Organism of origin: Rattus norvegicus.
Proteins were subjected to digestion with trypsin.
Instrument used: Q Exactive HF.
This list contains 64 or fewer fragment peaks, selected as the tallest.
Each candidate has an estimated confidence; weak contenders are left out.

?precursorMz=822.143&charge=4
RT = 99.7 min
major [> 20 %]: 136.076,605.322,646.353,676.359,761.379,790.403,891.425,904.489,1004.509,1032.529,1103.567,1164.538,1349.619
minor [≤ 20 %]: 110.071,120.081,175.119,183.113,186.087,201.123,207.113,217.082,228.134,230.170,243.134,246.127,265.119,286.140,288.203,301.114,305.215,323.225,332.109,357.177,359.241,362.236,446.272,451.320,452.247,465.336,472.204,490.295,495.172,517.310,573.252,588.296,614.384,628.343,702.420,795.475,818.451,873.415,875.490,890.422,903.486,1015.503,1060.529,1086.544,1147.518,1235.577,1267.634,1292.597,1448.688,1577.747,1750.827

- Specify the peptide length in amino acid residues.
  Its length is 29 residues.

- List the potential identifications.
  * (+304.21)-GQDANLEAYTDDLGAVGGAC(+57.02)LEDEASALR (confidence 0.99)

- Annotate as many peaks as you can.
  immonium Y	136.076
y1	175.119
int AN	186.087
int TD	217.082
int NL	228.134
int LE	243.134
int YT	265.119
int DLG	286.140
y2	288.203
int DAN	301.114
cleaved tag	305.215
int TDD	332.109
int NLE	357.177
y3	359.241
b1	362.236
y4	446.272
b2	490.295
int YTDD	495.172
y5	517.310
b3-NH3	588.296
b3	605.322
y6-H2O	628.343
y6	646.353
b4	676.359
y7	761.379
b5	790.403
a6	875.490
y8	890.422
b6	903.486
b7-NH3	1015.503
b7	1032.529
b8-NH3	1086.544
b8	1103.567

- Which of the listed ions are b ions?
  b1, b2, b3, b4, b5, b6, b7 and b8.

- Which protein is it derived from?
  WD repeat domain phosphoinositide-interacting protein 2 (Wipi2, Q6AY57), residues 402 to 430.

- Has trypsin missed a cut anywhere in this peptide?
  None.